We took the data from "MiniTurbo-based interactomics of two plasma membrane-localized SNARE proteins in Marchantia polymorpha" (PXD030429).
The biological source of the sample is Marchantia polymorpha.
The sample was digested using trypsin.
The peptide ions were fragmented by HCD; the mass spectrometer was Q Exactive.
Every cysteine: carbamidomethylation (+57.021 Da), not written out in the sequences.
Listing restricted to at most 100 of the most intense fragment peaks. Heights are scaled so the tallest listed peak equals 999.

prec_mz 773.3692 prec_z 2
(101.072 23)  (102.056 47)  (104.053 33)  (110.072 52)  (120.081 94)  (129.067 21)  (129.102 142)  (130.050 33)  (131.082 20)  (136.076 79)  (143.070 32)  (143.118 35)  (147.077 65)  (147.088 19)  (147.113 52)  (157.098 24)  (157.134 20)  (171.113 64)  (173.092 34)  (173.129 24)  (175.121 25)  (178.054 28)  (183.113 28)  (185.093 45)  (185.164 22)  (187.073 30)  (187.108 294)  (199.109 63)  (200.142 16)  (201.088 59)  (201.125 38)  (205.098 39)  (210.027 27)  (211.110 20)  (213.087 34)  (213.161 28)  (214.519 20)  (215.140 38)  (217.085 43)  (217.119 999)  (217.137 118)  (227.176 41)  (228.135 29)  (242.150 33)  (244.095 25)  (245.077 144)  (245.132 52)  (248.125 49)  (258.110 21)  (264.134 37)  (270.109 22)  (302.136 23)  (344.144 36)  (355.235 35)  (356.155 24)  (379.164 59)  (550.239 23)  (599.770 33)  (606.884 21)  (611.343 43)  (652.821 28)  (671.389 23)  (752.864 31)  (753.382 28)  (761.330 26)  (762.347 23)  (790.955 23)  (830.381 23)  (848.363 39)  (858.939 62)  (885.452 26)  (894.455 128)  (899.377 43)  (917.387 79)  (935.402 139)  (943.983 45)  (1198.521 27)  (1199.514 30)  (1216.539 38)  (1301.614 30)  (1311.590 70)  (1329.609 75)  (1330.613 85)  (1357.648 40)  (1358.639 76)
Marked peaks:
217.119  y2 +PT
611.343  y6
205.098  b2 +GF
761.330  b8
848.363  b9 +S
935.402  b10 +S
1216.539  b13 +PPS
1329.609  b14 +I
102.056  y1-H2O
199.109  y2-H2O
917.387  b10-H2O
1198.521  b13-H2O
599.770  b13-H2O^2+
110.072  immonium H
120.081  immonium F
1199.514  b13-H2O M+1
1330.613  b14 M+1
Assignment: GFASGGHFSSPPSIPT, probability 90%
Modifications: none | Monoisotopic mass: 1544.7260 Da | Precursor error: -1.4 ppm | Share of listed intensity explained: 39% | Bond coverage: 6 of 15 | Observed mass: 1544.724 Da | Residues the ladder does not order: G1-F2, A3-F8, P11-S13, P15-T16